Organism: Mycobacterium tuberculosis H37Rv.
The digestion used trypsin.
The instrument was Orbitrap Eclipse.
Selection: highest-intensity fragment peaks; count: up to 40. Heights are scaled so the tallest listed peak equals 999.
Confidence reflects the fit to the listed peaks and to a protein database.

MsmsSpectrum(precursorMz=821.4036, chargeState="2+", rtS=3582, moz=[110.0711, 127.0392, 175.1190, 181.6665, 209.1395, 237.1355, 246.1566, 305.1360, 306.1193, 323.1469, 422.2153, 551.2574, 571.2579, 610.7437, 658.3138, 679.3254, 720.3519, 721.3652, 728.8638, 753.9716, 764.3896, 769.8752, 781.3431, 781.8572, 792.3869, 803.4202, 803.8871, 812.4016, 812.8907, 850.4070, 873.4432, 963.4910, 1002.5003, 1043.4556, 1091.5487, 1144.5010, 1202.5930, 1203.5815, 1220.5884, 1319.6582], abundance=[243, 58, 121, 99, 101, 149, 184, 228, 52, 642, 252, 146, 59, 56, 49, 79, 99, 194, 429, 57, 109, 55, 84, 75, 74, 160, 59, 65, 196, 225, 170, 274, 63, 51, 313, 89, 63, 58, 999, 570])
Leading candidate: NAHVEQLEFQAEAR
Probability: 99%
Elemental formula: C70H108N22O24; Precursor mass error: +1.2 ppm; Share of listed intensity explained: 80%; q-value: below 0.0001; Order not fixed by the main ion series: F9-E12
Peaks accounted for:
  110.0711 Imm-H
  175.1190 y1
  209.1395 internal HV-CO
  237.1355 internal HV
  246.1566 y2
  305.1360 b3-H2O
  306.1193 b3-NH3
  323.1469 b3
  422.2153 b4
  551.2574 b5
  720.3519 y12-NH3^2
  721.3652 y6
  728.8638 y12^2
  764.3896 y13^2
  812.4016 parent-H2O^2
  812.8907 parent-NH3^2
  850.4070 y7
  963.4910 y8
  1091.5487 y9
  1202.5930 y10-H2O
  1220.5884 y10
  1319.6582 y11